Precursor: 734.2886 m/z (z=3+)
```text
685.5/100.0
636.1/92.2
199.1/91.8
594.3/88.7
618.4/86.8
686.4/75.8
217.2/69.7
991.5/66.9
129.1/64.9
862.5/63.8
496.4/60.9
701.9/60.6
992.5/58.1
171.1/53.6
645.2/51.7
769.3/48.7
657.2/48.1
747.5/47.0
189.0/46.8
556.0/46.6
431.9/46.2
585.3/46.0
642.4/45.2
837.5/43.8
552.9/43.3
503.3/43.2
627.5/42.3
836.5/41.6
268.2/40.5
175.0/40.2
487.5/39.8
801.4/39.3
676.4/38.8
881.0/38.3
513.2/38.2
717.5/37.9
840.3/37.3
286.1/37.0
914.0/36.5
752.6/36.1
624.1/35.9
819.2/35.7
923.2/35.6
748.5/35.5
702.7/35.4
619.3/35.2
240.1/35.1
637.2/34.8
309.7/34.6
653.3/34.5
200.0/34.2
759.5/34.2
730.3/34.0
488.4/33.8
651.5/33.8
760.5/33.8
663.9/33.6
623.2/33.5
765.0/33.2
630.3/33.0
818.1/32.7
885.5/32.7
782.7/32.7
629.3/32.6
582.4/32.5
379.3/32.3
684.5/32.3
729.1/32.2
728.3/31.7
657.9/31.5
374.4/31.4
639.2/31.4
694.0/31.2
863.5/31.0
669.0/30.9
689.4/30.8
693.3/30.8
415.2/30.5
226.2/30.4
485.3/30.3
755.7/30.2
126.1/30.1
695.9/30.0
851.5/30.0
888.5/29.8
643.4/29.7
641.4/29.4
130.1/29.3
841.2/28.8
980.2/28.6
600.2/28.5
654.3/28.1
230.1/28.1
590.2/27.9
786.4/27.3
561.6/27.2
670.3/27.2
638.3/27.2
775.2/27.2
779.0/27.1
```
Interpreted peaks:
175.0  y1+
217.2  b2+
286.1  b3-H3PO4+
415.2  b4-H3PO4+
503.3  y4+
513.2  b4+
552.9  y9++
600.2  b5+
618.4  y5+
619.3  y5+ M+1
670.3  b11++
694.0  y11++
701.9  precursor-H3PO4+++
747.5  y6+
801.4  y13++
851.5  b15-H3PO4++
862.5  y7+
863.5  y7+ M+1
991.5  y8+
Peptide matches:
* ESS[Phospho]ESTNTT[Phospho]IEDEDTKVR - tentative, 40%
* ESSES[Phospho]TNTT[Phospho]IEDEDTKVR - speculative, 25%
* ES[Phospho]SESTNTT[Phospho]IEDEDTKVR - speculative, 15%
* ESSEST[Phospho]NTT[Phospho]IEDEDTKVR - speculative, 10%
The fragments leave the site open.
Source protein: Calcium/calmodulin-dependent protein kinase type II subunit alpha (CAMK2A, Q9UQM7); Protein positions: 329-346; Taxon: Homo sapiens; Measured neutral mass: 2199.844 Da

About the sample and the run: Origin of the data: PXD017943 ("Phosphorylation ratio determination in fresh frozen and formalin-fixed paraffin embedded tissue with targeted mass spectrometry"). The sample is from Homo sapiens. The sample: material: fresh frozen brain tissue; clinical group: normal brain. The peptides were measured on Orbitrap Fusion Lumos. Fragment m/z values are accurate only to about 0.5.